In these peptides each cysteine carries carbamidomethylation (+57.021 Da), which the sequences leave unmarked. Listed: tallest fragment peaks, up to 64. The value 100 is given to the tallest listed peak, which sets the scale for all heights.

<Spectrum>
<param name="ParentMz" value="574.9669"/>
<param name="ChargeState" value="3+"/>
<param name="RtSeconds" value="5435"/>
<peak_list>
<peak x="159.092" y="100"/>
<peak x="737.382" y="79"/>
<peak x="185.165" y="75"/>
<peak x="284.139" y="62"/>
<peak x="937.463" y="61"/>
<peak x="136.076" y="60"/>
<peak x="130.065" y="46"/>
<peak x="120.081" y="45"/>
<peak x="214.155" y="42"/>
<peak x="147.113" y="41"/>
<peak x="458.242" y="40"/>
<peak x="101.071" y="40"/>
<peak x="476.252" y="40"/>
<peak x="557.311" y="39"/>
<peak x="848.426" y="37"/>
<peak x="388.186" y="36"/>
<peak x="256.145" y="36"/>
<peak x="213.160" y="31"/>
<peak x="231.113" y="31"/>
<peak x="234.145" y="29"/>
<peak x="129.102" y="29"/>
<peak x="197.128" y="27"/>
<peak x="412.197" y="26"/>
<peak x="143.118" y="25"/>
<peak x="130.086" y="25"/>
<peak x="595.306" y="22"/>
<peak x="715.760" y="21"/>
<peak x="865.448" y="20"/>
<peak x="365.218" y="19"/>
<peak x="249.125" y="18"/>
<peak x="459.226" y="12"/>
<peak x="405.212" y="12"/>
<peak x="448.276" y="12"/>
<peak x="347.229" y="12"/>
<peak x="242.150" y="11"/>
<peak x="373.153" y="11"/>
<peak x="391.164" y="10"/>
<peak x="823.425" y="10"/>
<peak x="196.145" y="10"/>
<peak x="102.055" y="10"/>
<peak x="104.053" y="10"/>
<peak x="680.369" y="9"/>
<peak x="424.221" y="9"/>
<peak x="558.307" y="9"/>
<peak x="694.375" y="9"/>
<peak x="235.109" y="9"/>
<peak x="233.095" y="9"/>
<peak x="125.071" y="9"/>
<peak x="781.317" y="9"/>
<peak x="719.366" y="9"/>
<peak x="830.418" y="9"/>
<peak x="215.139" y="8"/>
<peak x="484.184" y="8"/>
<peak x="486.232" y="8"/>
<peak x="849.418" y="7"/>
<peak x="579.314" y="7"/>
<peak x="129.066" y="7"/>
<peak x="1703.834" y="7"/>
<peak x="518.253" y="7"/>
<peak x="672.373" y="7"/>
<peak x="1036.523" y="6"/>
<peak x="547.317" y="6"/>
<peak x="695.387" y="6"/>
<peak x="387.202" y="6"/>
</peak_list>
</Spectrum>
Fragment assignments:
101.07,a1+
104.05,M immonium
129.10,y1-H2O+
130.09,y1-NH3+
136.08,Y immonium
147.11,y1+
159.09,W immonium
197.13,internal VP
214.16,a2+
215.14,internal TL
233.10,internal TM
234.15,y2+
235.11,internal YA
242.15,b2+
256.15,internal PW-CO
284.14,internal PW
347.23,y3+
387.20,b3-H2O+
388.19,b3-NH3+
391.16,internal GTMT
405.21,b3+
412.20,internal PWQ
424.22,y8-H2O++
448.28,y4+
458.24,b4-H2O+
459.23,b4-NH3+
476.25,b4+
557.31,b5-H2O+
579.31,y5+
672.37,b6+
680.37,y6+
719.37,y7-H2O+
737.38,y7+
848.43,y8-NH3+
865.45,y8+
Best match: QIYAVPWQGTMTLSK, probability 0.99
Elemental formula: C79H123N19O22S
Monoisotopic mass: 1721.8811 Da
Precursor mass error: -1.3 ppm
Matched intensity: 64%
Cleavages seen: 12 of 14
Protein: Cystatin-C (CST3, P01034)
Position in protein: 126-140
Protein's organism: Homo sapiens
Neutral mass: 1721.879 Da
Residues whose order the peaks leave open: Q1-I2, V5-P6

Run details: Sample: Homo sapiens. Experimental condition: material: cerebrospinal fluid; method: label-free nanoLC-MS/MS, Q Exactive DDA Top12. Fragment ions were generated by HCD.